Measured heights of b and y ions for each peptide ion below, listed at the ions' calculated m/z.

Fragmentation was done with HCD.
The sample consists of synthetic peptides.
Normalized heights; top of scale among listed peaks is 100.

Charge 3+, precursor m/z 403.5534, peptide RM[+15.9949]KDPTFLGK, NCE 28
147.11	21	y1
204.13	47	y2
216.62	3	b3++
232.65	2	y4++
274.14	100	b4++
304.14	7	b2
317.22	33	y3
322.66	9	b5++
331.70	64	y6++
373.19	7	b6++
389.21	3	y7++
432.24	11	b3
446.72	10	b7++
464.29	49	y4
503.26	3	b8++
531.77	4	b9++
547.27	30	b4
565.33	30	y5
662.39	49	y6
745.37	1	b6
777.41	3	y7

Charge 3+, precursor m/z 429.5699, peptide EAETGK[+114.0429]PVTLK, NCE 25
147.11	5	y1
201.09	4	b2
260.20	4	y2
279.19	35	y5++
330.13	2	b3
361.24	14	y3
400.26	4	y6++
428.77	5	y7++
460.31	8	y4
479.29	7	y8++
488.20	2	b5
543.81	1	y9++
557.37	100	y5
579.33	1	y10++
730.34	1	b6

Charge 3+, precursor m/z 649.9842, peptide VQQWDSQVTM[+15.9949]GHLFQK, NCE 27
147.11	11	y1
228.13	100	b2
275.17	10	y2
356.19	26	b3
422.24	16	y3
438.72	3	y7++
489.25	14	y8++
535.32	10	y4
538.78	10	y9++
542.27	5	b4
602.81	4	y10++
646.33	27	y11++
657.30	3	b5
703.84	40	y12++
729.40	15	y6
744.33	3	b6
796.88	72	y13++
837.39	1	b14++
860.91	82	y14++
872.39	4	b7
876.44	10	y7
924.94	4	y15++
977.49	28	y8
1076.56	11	y9
1204.61	2	y10
1291.65	4	y11
1406.67	4	y12

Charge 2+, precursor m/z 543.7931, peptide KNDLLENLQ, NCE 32
147.08	100	y1
260.16	26	y2
358.17	8	b3
374.20	4	y3
470.76	4	b8++
471.26	20	b4
503.25	3	y4
584.34	29	b5
713.38	22	b6
827.43	43	b7
940.51	20	b8